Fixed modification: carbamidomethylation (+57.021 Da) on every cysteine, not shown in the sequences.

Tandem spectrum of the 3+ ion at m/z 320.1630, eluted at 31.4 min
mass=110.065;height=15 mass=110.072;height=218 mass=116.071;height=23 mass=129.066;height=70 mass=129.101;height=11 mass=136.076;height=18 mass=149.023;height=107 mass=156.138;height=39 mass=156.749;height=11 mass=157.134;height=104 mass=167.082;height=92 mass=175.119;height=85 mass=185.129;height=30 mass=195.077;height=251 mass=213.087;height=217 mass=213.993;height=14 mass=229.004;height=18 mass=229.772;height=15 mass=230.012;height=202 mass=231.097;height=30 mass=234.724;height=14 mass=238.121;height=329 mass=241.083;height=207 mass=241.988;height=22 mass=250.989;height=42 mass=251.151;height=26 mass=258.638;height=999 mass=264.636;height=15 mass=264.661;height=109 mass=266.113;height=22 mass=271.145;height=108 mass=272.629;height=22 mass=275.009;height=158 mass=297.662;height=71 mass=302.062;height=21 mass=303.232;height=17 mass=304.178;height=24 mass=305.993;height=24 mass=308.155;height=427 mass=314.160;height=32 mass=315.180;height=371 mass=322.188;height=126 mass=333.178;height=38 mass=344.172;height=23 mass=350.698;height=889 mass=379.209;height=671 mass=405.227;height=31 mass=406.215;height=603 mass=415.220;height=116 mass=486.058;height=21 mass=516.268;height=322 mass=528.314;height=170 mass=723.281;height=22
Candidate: EEALHGFR
How sure: 0.99
PTMs: none | Monoisotopic mass: 957.4668 Da | Error: +0.4 ppm | Intensity explained: 63% | Cleavages seen: 7 of 7 | Protein: Protein broad-minded (TBC1D32, Q96NH3) | Protein positions: 1219-1226 | Organism: Homo sapiens | Order taken from the database: none
Annotated peaks:
imm(H) 110.072
internal AL-CO 157.134
y1 175.119
internal AL 185.129
a2 231.097
b2-H2O 241.083
internal LH 251.151
y4++ 258.638
y2-H2O 304.178
precursor-H2O+++ 314.160
y5++ 315.180
y2 322.188
y6++ 350.698
y3 379.209
y7-H2O++ 406.215
y7++ 415.220
y4 516.268

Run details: Sampled organism(s): Homo sapiens. Digest: trypsin. MS2 fragmentation method: HCD.